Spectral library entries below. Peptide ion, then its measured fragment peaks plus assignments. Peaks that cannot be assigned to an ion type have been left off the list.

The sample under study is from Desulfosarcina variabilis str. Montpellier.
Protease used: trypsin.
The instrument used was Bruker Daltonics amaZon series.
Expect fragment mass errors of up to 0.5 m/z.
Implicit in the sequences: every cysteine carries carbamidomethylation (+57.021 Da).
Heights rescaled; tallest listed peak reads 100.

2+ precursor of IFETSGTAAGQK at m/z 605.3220
233.1,7.9 a2
261.0,13.5 b2
332.2,9.4 y3
390.3,4.3 b3
403.2,6.1 y4
457.2,4.4 y5-NH3
474.3,8.1 y5
491.3,4.8 b4
548.8,4.8 y11²⁺
560.3,8.8 b5-H2O
575.4,5.3 y6
578.3,7.1 b5
596.5,100.0 precursor-H2O²⁺
632.4,27.3 y7
635.3,4.1 b6
718.4,1.4 b7-H2O
719.5,10.5 y8
789.5,2.6 b8-H2O
807.4,2.4 b8
820.5,11.7 y9
860.5,2.1 b9-H2O
861.5,1.5 b9-H2O 13C
878.4,6.3 b9
949.5,19.5 y10
1063.6,7.1 b11
Confidence in the match: 0.99

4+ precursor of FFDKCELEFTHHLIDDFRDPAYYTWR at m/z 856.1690
295.0,2.8 b2
687.9,100.0 y10²⁺
745.6,8.6 y11²⁺
796.4,3.3 b12²⁺
802.9,3.3 y12²⁺
823.0,20.5 b19³⁺
827.5,4.1 b6
853.2,12.3 b13²⁺
909.9,11.0 b14²⁺
956.5,15.7 y7
967.1,33.9 b15²⁺
984.5,4.6 y15²⁺
1024.9,87.8 b16²⁺
1044.1,9.7 y16-H2O²⁺
1069.5,3.4 b8
Confidence in the match: 0.99

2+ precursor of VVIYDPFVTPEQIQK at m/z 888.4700
475.4,7.3 b4
590.4,24.7 b5
742.5,35.2 y6
789.5,26.9 y13²⁺
843.6,60.5 y7
879.5,22.3 precursor-H2O²⁺
933.6,100.0 b8
942.7,13.4 y8
1016.6,13.6 b9-H2O
1034.7,15.8 b9
1035.8,5.8 b9 13C
1103.8,3.9 a10
1131.6,3.3 b10
1186.8,35.1 y10
1260.8,3.4 b11
1301.8,10.6 y11
1388.8,3.4 b12
1464.9,6.9 y12
1502.0,4.8 b13
1629.9,8.4 b14
1630.9,4.2 b14 13C
Confidence in the match: 0.99

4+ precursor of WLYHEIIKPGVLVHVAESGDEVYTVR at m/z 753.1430
375.2,30.0 y3
538.3,69.1 y4
563.0,21.2 b14³⁺
595.9,15.8 b15³⁺
637.3,30.5 y5
662.6,100.0 b17³⁺
691.7,26.3 b18³⁺
792.2,46.0 b21³⁺
825.0,55.9 b22³⁺
842.4,8.3 b6
843.5,38.8 b14²⁺
879.4,58.9 b23³⁺
928.6,7.5 b16²⁺
938.5,23.9 y8
946.0,38.9 b25³⁺
955.5,9.2 b7
956.6,6.6 b7 13C
964.1,25.4 y18²⁺
1025.6,11.3 y9
1026.5,7.1 y9 13C
1154.6,8.0 y10
1225.6,31.9 y11
1237.6,10.3 b10
Confidence in the match: 0.99

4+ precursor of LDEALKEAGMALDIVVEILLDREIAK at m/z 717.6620
435.7,10.6 b8²⁺
443.3,10.6 y4-NH3
529.9,15.4 b10²⁺
542.2,9.9 b5
565.3,29.4 b11²⁺
616.5,13.1 y5
621.9,22.9 b12²⁺
699.5,72.7 y12²⁺
755.8,56.7 y13²⁺
776.2,36.4 y21³⁺
785.4,22.1 b15²⁺
813.9,100.0 y14²⁺ or y22³⁺
837.9,31.1 y23³⁺
870.1,86.7 y15²⁺
880.8,52.1 y24³⁺
905.6,39.0 y16²⁺
971.1,30.4 y17²⁺
999.5,14.9 y18²⁺
Confidence in the match: 0.99